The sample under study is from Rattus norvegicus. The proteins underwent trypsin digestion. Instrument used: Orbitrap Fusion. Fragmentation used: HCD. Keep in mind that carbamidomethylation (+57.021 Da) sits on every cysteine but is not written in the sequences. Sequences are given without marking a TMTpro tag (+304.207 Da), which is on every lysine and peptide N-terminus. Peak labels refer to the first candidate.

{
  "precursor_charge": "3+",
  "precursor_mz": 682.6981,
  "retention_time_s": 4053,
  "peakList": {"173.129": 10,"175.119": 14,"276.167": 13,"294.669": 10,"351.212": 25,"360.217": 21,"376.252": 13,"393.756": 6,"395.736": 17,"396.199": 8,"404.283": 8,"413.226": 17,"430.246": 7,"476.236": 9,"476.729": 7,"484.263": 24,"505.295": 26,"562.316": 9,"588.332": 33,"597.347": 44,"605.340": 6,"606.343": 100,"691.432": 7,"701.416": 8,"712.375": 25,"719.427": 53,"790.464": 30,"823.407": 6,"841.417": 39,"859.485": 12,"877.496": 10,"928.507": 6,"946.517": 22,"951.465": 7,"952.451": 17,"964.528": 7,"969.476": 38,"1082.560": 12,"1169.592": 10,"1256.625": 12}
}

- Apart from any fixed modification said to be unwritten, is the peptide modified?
  Negative.

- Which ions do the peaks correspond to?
  175.119: y1 | 276.167: y2 | 376.252: b1 | 396.199: y3-NH3 | 413.226: y3 | 476.236: y8-H2O++ | 476.729: y8-NH3++ | 484.263: y4 | 505.295: b2 | 588.332: b3-H2O | 597.347: y5 | 606.343: b3 | 691.432: a4 | 701.416: b4-H2O | 712.375: y6 | 719.427: b4 | 790.464: b5 | 823.407: y7-H2O | 841.417: y7 | 859.485: b6-H2O | 877.496: b6 | 946.517: b7-H2O | 951.465: y8-H2O | 952.451: y8-NH3 | 964.528: b7 | 969.476: y8 | 1082.560: y9 | 1169.592: y10 | 1256.625: y11

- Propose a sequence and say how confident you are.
  AETLASSLQEDLAHTR
Estimated probability: 99%